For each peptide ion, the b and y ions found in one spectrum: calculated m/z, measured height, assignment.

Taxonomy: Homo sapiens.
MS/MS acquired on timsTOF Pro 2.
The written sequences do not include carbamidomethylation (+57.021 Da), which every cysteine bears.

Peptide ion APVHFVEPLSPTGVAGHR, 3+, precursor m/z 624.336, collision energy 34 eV
298.667|210 [y6++]
349.191|203 [y7++]
369.199|212 [y3+]
390.706|288 [b7++]
397.717|684 [y8++]
405.224|373 [b4+]
439.232|1000 [b8++]
440.236|385 [y4+]
441.233|227 [y9++]
495.774|206 [b9++]
539.290|170 [b10++]
539.305|201 [y5+]
552.293|149 [b5+]
587.816|215 [b11++]
596.326|503 [y6+]
638.340|188 [b12++]
651.361|284 [b6+]
697.374|703 [y7+]
780.404|579 [b7+]
780.414|450 [b16++]
794.427|656 [y8+]
802.421|175 [y15++]
851.955|88 [y16++]
877.457|161 [b8+]
881.459|144 [y9+]
990.541|115 [b9+]
994.543|133 [y10+]
1077.573|136 [b10+]
1091.596|171 [y11+]

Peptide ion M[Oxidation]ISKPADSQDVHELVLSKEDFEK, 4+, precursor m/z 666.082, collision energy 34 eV
276.155|729 [y2+]
348.159|478 [b3+]
423.224|862 [y3+]
441.714|676 [y7++]
476.254|591 [b4+]
545.248|607 [b10++]
663.311|611 [b12++]
667.293|846 [y5+]
668.853|215 [y11++]
727.833|1000 [b13++]
737.383|761 [y12++]
759.371|320 [b7+]
784.375|466 [b14++]
786.917|878 [y13++]
795.388|466 [y6+]
833.909|453 [b15++]
844.430|539 [y14++]
846.403|360 [b8+]
882.420|854 [y7+]
890.451|461 [b16++]
933.967|611 [b17++]
951.976|976 [y16++]
995.504|215 [y8+]
1045.008|344 [y18++]
1089.488|421 [b10+]
1093.534|247 [y19++]
1094.573|546 [y9+]
1325.615|182 [b12+]

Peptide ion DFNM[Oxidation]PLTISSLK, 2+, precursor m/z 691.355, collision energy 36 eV
263.103|306 [b2+]
377.146|131 [b3+]
434.261|425 [y4+]
524.181|1000 [b4+]
547.345|188 [y5+]
621.234|71 [b5+]
648.393|233 [y6+]
734.318|254 [b6+]
761.477|120 [y7+]
858.529|603 [y8+]
1005.565|212 [y9+]